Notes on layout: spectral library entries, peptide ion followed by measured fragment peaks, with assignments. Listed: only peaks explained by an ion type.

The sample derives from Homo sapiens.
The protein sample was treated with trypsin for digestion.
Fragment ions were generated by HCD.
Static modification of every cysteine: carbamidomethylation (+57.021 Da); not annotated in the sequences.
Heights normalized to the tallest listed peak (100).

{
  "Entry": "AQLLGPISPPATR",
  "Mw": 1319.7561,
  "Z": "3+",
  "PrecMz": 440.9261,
  "mz_array": [444.26,541.31,628.34,271.16,200.10,483.29,313.19,183.08,222.63,175.12,183.15,157.10,155.08,395.23,741.43,895.50,347.20,580.35,298.18,268.16,427.23,127.09,381.25,355.20,455.29,523.30,185.09,524.29,466.27,259.14,211.14,611.32],
  "intensity_array": [100,83,64,38,34,24,16,16,12,12,11,11,10,9,9,9,9,8,8,7,7,6,6,6,6,5,5,5,4,4,4,4],
  "ion": ["y4+","y5+","y6+","y5++","b2+","b5+","b3+","b2-NH3+","y4++","y1+","PI-CO internal","SP-CO internal","GP internal","PISP internal","y7+","y9+","y3+","b6+","PIS internal","LGP internal","y4-NH3+","GP-CO internal","LLGP internal","GPIS internal","a5+","y5-H2O+","SP internal","y5-NH3+","b5-NH3+","y2-NH3+","PI internal","y6-NH3+"]
}
Match probability: 0.99

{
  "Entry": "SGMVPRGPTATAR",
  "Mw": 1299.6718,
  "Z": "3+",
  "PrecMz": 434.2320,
  "mz_array": [463.76,513.30,578.82,607.33,276.10,145.06,454.76,347.18,117.07,428.23,375.17,504.29,175.12,673.37,519.29],
  "intensity_array": [100,44,27,18,18,6,4,4,4,2,2,2,1,1,1],
  "ion": ["y9++","y10++","y11++","y12++","b3+","b2+","y9-H2O++","a4+","a2+","parent-H2O+++","b4+","y10-H2O++","y1+","y7+","y5+"]
}
Match probability: 0.99

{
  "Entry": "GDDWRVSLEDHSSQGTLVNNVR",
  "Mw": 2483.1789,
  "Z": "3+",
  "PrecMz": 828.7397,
  "mz_array": [872.51,1087.60,1174.63,502.28,1000.56,1173.52,1058.49,601.35,175.12,714.43,815.48,822.73,655.80,110.07,699.32,274.19],
  "intensity_array": [100,95,62,59,58,56,46,43,42,42,18,18,14,14,13,9],
  "ion": ["y8+","y10+","y11+","y4+","y9+","b10+","b9+","y5+","y1+","y6+","y7+","parent-H2O+++","b11++","imm H","b12++","y2+"]
}
Match probability: 0.99